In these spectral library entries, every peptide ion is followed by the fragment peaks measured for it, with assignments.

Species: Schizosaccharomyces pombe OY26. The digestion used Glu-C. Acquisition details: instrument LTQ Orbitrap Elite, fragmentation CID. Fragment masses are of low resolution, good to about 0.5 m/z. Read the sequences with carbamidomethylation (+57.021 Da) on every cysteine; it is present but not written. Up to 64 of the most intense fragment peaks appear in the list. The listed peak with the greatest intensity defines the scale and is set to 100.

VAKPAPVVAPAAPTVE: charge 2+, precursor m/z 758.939
247.05 Th / 7 <y(2)> | 280.08 Th / 6 | 298.20 Th / 5 | 311.06 Th / 4 | 365.15 Th / 7 |
410.30 Th / 4 | 420.24 Th / 5 | 427.09 Th / 5 <y(4)-H2O> | 445.18 Th / 69 <y(4)> | 446.15 Th / 14 <y(4) isotope> |
464.34 Th / 8 | 467.26 Th / 7 <b(5)> | 493.40 Th / 4 | 516.21 Th / 14 <y(5)> | 519.21 Th / 12 |
535.34 Th / 11 | 536.64 Th / 10 | 537.31 Th / 10 | 538.37 Th / 5 | 564.31 Th / 6 <b(6)> |
586.59 Th / 5 | 590.34 Th / 8 | 591.33 Th / 6 | 592.32 Th / 16 | 593.45 Th / 5 |
594.47 Th / 4 | 606.32 Th / 6 | 608.34 Th / 12 | 612.56 Th / 4 | 627.03 Th / 12 |
635.70 Th / 10 | 636.39 Th / 10 | 646.14 Th / 7 | 650.12 Th / 6 | 662.58 Th / 6 |
663.37 Th / 31 <b(7)> | 664.36 Th / 12 <b(7) isotope> | 665.32 Th / 4 | 666.47 Th / 5 | 671.72 Th / 8 |
676.58 Th / 8 | 684.32 Th / 69 <y(7)> | 685.41 Th / 45 | 686.24 Th / 9 | 691.45 Th / 5 |
707.39 Th / 6 | 762.48 Th / 18 <b(8)> | 763.37 Th / 8 <b(8) isotope> | 774.33 Th / 6 | 833.47 Th / 76 <b(9)> |
834.48 Th / 35 <b(9) isotope> | 835.49 Th / 8 | 902.48 Th / 7 | 903.50 Th / 6 | 932.49 Th / 4 |
1001.59 Th / 16 <b(11)> | 1002.61 Th / 7 <b(11) isotope> | 1050.59 Th / 4 <y(11)> | 1072.59 Th / 100 <b(12)> | 1073.63 Th / 56 <b(12) isotope> |
1074.64 Th / 11 | 1218.64 Th / 13 <y(13)> | 1219.60 Th / 11 <y(13) isotope> | 1270.79 Th / 6 <b(14)>
Reliability: 99%

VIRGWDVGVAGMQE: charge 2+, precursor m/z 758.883
240.93 Th / 4 | 258.03 Th / 15 | 258.99 Th / 10 | 260.03 Th / 7 | 276.04 Th / 13 <y(2)> |
317.14 Th / 5 | 369.18 Th / 4 <b(3)> | 388.16 Th / 12 | 390.11 Th / 4 <y(3)-NH3> | 407.11 Th / 4 <y(3)> |
416.28 Th / 4 | 426.22 Th / 6 <b(4)> | 427.18 Th / 8 | 447.18 Th / 4 <y(4)-NH3> | 464.22 Th / 6 <y(4)> |
496.55 Th / 3 | 506.52 Th / 4 | 511.08 Th / 4 | 512.26 Th / 5 | 515.33 Th / 4 |
518.49 Th / 7 | 535.27 Th / 32 <y(5)> | 536.26 Th / 6 <y(5) isotope> | 542.01 Th / 4 | 544.37 Th / 6 |
555.80 Th / 7 | 583.36 Th / 6 | 584.37 Th / 7 <a(5)> | 611.38 Th / 9 | 612.38 Th / 21 <b(5)> |
613.35 Th / 6 <b(5) isotope> | 614.80 Th / 4 | 621.49 Th / 6 | 628.53 Th / 5 | 634.28 Th / 5 <y(6)> |
635.90 Th / 7 | 671.61 Th / 3 | 674.35 Th / 3 <y(7)-NH3> | 676.61 Th / 10 | 685.59 Th / 14 <b(13)^2+> |
691.36 Th / 28 <y(7)> | 692.37 Th / 7 <y(7) isotope> | 727.41 Th / 41 <b(6)> | 728.40 Th / 11 <b(6) isotope> | 784.95 Th / 3 |
790.40 Th / 13 <y(8)> | 791.44 Th / 4 <y(8) isotope> | 826.48 Th / 66 <b(7)> | 827.49 Th / 23 <b(7) isotope> | 859.96 Th / 3 |
883.51 Th / 15 <b(8)> | 884.65 Th / 4 <b(8) isotope> | 905.63 Th / 9 | 954.65 Th / 6 <a(9)> | 982.57 Th / 100 <b(9)> |
983.60 Th / 42 <b(9) isotope> | 1053.64 Th / 57 <b(10)> | 1054.64 Th / 24 <b(10) isotope> | 1110.62 Th / 21 <b(11)> | 1111.65 Th / 8 <b(11) isotope> |
1148.54 Th / 5 <y(11)> | 1241.70 Th / 44 <b(12)> | 1242.71 Th / 23 <b(12) isotope> | 1304.68 Th / 4 <y(12)>
Reliability: 99%

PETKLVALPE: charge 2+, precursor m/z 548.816
199.06 Th / 2 <a(2)> | 227.06 Th / 4 | 245.05 Th / 94 <y(2)> | 246.00 Th / 9 | 328.29 Th / 2 |
358.22 Th / 7 <y(3)> | 359.18 Th / 1 <y(3) isotope> | 369.23 Th / 2 | 383.24 Th / 2 | 390.35 Th / 1 |
404.04 Th / 1 | 404.89 Th / 1 | 413.13 Th / 4 | 417.22 Th / 2 | 418.79 Th / 5 |
427.06 Th / 2 | 429.48 Th / 1 | 435.19 Th / 2 | 438.25 Th / 1 | 452.81 Th / 1 |
456.30 Th / 3 <b(4)> | 461.25 Th / 6 | 461.98 Th / 1 | 475.72 Th / 2 | 484.22 Th / 1 |
502.23 Th / 1 | 513.25 Th / 1 | 551.27 Th / 2 | 569.48 Th / 2 <b(5)> | 608.37 Th / 1 |
626.33 Th / 6 | 627.41 Th / 2 | 640.23 Th / 3 | 668.43 Th / 16 <b(6)> | 669.72 Th / 11 |
674.71 Th / 4 | 681.48 Th / 1 | 682.35 Th / 1 | 698.01 Th / 2 | 739.48 Th / 12 <b(7)> |
740.44 Th / 3 <b(7) isotope> | 752.42 Th / 1 | 769.72 Th / 2 | 824.54 Th / 2 | 834.51 Th / 9 <b(8)-H2O> |
835.53 Th / 3 | 836.52 Th / 3 | 837.73 Th / 1 | 852.53 Th / 100 <b(8)> | 853.53 Th / 44 <b(8) isotope> |
854.26 Th / 1 | 855.34 Th / 1 | 870.55 Th / 9 <y(8)> | 871.55 Th / 4 <y(8) isotope> | 999.63 Th / 1
Reliability: 99%

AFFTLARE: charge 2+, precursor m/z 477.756
148.11 Th / 4 <y(1)> | 191.08 Th / 35 <a(2)> | 191.98 Th / 3 | 219.07 Th / 33 <b(2)> | 249.11 Th / 7 |
293.34 Th / 3 | 304.17 Th / 14 <y(2)> | 321.20 Th / 15 | 359.73 Th / 32 <y(6)-H2O^2+> | 360.43 Th / 3 |
366.18 Th / 18 <b(3)> | 367.22 Th / 3 <b(3) isotope> | 368.72 Th / 28 <y(6)^2+> | 369.40 Th / 2 | 375.23 Th / 79 <y(3)> |
376.17 Th / 6 <y(3) isotope> | 381.72 Th / 3 | 382.49 Th / 2 | 390.27 Th / 5 | 395.26 Th / 8 |
404.17 Th / 7 | 415.21 Th / 3 | 421.05 Th / 2 | 422.16 Th / 5 | 423.39 Th / 2 |
431.15 Th / 2 | 432.20 Th / 2 | 433.30 Th / 12 <y(7)-H2O^2+> | 438.33 Th / 2 | 439.19 Th / 4 |
441.12 Th / 4 | 442.29 Th / 7 <y(7)^2+> | 447.37 Th / 8 | 449.27 Th / 10 <b(4)-H2O> | 451.42 Th / 5 |
488.29 Th / 41 <y(4)> | 489.57 Th / 5 | 517.05 Th / 3 | 538.88 Th / 2 | 543.26 Th / 5 |
552.40 Th / 5 | 553.60 Th / 2 | 562.31 Th / 28 <b(5)-H2O> | 563.41 Th / 3 <b(5)-H2O isotope> | 565.28 Th / 2 |
571.28 Th / 3 <y(5)-H2O> | 580.30 Th / 22 <b(5)> | 581.50 Th / 4 <b(5) isotope> | 587.28 Th / 2 | 589.35 Th / 74 <y(5)> |
590.36 Th / 8 <y(5) isotope> | 593.82 Th / 3 | 595.10 Th / 2 | 599.37 Th / 4 | 618.12 Th / 4 |
633.37 Th / 5 <b(6)-H2O> | 651.34 Th / 7 <b(6)> | 652.41 Th / 2 <b(6) isotope> | 718.41 Th / 24 <y(6)-H2O> | 719.43 Th / 5 |
736.42 Th / 100 <y(6)> | 737.47 Th / 17 <y(6) isotope> | 807.54 Th / 20 <b(7)> | 808.64 Th / 7 <b(7) isotope>
Reliability: 99%